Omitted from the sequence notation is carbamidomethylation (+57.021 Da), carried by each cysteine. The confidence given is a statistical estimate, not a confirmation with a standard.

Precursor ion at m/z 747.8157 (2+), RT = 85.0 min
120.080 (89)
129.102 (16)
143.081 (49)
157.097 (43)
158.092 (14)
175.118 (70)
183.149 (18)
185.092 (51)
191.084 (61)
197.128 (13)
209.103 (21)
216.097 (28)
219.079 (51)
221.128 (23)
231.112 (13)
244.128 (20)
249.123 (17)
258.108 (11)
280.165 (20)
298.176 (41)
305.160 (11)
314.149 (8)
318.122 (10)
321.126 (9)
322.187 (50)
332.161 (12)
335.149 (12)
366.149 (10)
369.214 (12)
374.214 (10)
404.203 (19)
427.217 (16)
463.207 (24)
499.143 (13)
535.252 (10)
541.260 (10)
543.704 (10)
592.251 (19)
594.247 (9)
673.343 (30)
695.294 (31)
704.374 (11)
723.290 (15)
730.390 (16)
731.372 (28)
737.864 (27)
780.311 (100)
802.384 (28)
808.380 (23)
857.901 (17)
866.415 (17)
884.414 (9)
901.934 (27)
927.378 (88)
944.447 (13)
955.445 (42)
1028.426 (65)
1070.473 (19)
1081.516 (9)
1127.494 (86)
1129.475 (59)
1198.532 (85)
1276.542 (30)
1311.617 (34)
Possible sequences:
1) SMFTTFGMEQCR, good, 90%
Formula: C62H95N17O20S3
Calculated monoisotopic mass: 1493.6101 Da
Backbone bonds with an ion: 10 of 11
Stretches of unproven order: S1-M2
Fragment annotation: imm(F) at 120.080, y1-NH3 at 158.092, y1 at 175.118, a2 at 191.084, b2 at 219.079, FT-CO internal at 221.128, FT-H2O internal at 231.112, FT internal at 249.123, EQ internal at 258.108, y2-NH3 at 318.122, y2 at 335.149, b3 at 366.149, y3 at 463.207, y4 at 592.251, y11-H2O^2 at 695.294, y5 at 723.290, y6 at 780.311, y7 at 927.378, y8 at 1028.426, y9 at 1129.475, y10 at 1276.542

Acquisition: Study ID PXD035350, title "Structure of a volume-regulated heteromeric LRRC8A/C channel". The study covers Homo sapiens and Mus musculus. Digested with trypsin. Which instrument? Orbitrap Exploris 480.